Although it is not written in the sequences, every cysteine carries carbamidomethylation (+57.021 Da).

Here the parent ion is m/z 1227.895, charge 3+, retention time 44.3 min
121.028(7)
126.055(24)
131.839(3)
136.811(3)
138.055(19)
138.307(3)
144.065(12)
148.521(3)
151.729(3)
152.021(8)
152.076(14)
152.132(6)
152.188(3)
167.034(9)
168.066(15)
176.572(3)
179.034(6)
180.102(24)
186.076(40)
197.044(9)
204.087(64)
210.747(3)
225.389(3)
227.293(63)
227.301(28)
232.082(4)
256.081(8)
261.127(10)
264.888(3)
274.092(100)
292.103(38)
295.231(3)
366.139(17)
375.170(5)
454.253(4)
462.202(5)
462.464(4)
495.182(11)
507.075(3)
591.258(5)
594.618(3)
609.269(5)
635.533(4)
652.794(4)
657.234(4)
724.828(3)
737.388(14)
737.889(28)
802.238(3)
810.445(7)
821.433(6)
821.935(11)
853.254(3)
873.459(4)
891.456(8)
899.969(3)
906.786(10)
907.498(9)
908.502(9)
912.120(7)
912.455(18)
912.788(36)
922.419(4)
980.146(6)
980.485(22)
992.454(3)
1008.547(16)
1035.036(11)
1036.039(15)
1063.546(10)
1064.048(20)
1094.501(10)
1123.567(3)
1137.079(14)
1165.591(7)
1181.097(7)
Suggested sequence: IM(ox)NSFGPSAATPAPPGVDTPPPSRPEK and O-linked sugar of composition HexNAc1Hex1NeuAc2 (+947.323 Da), position not fixed by the fragments
Confidence: good
Observed mass: 3680.663 Da
Ions assigned: 138.055 ox HexNAc fragment, 144.065 ox HexNAc fragment, 168.066 ox HexNAc-2H2O, 186.076 ox HexNAc-H2O, 204.087 ox HexNAc, 261.127 b(2), 274.092 ox NeuAc-H2O, 292.103 ox NeuAc, 366.139 ox HexHexNAc, 375.170 b(3), 454.253 y(8)^2+, 462.202 b(4), 591.258 b(5)-H2O, 609.269 b(5), 657.234 ox HexHexNAcNeuAc, 737.388 y(14)^2+, 810.445 y(7), 821.433 y(16)^2+, 821.935 y(16)^2+ isotope, 907.498 y(8), 908.502 y(8) isotope, 912.120 Y0^3+, 912.455 Y0^3+ isotope, 912.788 Y0^3+ 2nd isotope, 992.454 b(10), 1008.547 y(9), 1035.036 y(21)^2+, 1063.546 y(22)^2+, 1064.048 y(22)^2+ isotope, 1123.567 y(10), 1137.079 y(23)^2+

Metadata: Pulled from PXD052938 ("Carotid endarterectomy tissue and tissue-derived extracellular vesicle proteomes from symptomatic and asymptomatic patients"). This one is from Homo sapiens. The enzyme used for digestion was trypsin. Tandem mass spectra were obtained on Orbitrap Exploris 480 by means of HCD fragmentation.